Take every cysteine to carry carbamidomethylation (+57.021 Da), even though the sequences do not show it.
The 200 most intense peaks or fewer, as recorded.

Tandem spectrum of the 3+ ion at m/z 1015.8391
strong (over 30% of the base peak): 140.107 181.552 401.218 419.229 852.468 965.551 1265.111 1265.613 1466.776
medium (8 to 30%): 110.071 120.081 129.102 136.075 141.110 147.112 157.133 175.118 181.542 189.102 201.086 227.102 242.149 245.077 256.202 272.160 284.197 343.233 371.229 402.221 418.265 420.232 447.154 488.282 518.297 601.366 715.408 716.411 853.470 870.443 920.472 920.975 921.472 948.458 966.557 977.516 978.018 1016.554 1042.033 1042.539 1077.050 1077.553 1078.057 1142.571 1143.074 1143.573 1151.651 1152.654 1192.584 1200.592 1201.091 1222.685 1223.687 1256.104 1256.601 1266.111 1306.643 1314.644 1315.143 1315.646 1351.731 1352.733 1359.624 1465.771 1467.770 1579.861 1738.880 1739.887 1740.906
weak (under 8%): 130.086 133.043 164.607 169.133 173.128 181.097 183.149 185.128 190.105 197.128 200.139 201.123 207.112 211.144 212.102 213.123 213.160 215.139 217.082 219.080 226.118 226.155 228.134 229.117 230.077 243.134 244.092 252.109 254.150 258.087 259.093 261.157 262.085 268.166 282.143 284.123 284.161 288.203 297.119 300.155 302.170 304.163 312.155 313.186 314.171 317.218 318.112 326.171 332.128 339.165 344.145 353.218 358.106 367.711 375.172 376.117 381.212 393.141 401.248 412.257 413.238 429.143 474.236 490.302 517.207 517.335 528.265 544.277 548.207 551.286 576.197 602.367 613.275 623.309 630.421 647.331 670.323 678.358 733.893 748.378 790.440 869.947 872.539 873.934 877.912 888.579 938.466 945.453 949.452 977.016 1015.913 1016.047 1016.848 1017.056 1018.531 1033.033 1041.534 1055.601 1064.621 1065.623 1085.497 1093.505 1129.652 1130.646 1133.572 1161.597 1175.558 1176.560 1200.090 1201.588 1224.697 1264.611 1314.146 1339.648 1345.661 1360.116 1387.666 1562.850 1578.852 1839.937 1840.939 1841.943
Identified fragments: b(3)-18 = 401.218 | b(3) = 419.229 | y(6) = 852.468 | y(7) = 965.551 | y(12) 13C = 1466.776 | y(9) = 1151.651 | imm F = 120.081 | y(5) = 715.408 | y(9) 13C = 1152.654 | b(3)-18 13C = 402.221 | y(7) 13C = 966.557 | y(1) = 175.118 | y(6) 13C = 853.470 | y(12) = 1465.771 | y(10) = 1222.685 | y(19)^2 13C = 1143.074 | y(10) 13C = 1223.687 | y(15)^2 13C = 920.975 | y(11) 13C = 1352.733 | y(11) = 1351.731 | b(3) 13C = 420.232 | y(14) 13C = 1739.887 | y(19)^2 13C2 = 1143.573 | y(3) = 488.282 | y(4) = 601.366 | y(21)-17^2 13C = 1256.601 | y(21)-17^2 = 1256.104 | y(5) 13C = 716.411 | b(4) = 518.297 | y(15)^2 13C2 = 921.472 | int SK[Propionyl]V = 371.229 | y(15)^2 = 920.472 | y(14) = 1738.880 | y(12) 13C2 = 1467.770 | y(14)^2 13C = 870.443 | int EDMA = 447.154 | y(18)^2 = 1077.050 | y(19)^2 = 1142.571 | imm H = 110.071 | y(8) 13C = 1065.623 | a(4) = 490.302 | y(8) = 1064.621 | y(17)^2 = 1041.534 | y(16)^2 = 977.016 | a(2) = 207.112 | int EDM = 376.117 | int VED = 344.145 | y(14)^2 = 869.947 | y(15) = 1839.937 | int SK[Propionyl]V-18 = 353.218 | y(21)^2 = 1264.611 | int LTC = 375.172 | y(4) 13C = 602.367 | int AEL = 314.171 | y(15) 13C = 1840.939 | y(15) 13C2 = 1841.943 | y(22)^2 = 1314.146 | int DMA = 318.112 | int K[Propionyl]VE = 413.238 | int K[Propionyl]VED = 528.265 | y(10) 13C2 = 1224.697 | y(19)-18^2 = 1133.572 | y(13) = 1578.852 | y(20)^2 = 1200.090 | int EDM-18 = 358.106 | imm C(cam) = 133.043 | int MAE = 332.128 | int NLK[Propionyl] = 412.257 | int CLNE = 517.207 | y(2) = 304.163
Top hit: FSK[Propionyl]VEDMAELTCLNEASVLHNLK[Propionyl]ER 0.90
PTMs: propionylation on K3 and propionylation on K23
Monoisotopic mass: 3044.4947 Da
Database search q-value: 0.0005
Taxon: Homo sapiens
Observed mass: 3044.495 Da

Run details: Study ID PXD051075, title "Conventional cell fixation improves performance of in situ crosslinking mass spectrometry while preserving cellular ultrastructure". Species listed for the study: Escherichia coli and Homo sapiens. Experimental condition: strain: A549; material: cells; treatment: 4% formaldehyde fixation; dose: 1 mM labeling reagent; time: 30 min labeling; medium: Ham's F-12K with 10% FBS. Peptides were generated by digestion with trypsin. The mass spectrometer used was Orbitrap Eclipse, with HCD as the fragmentation method.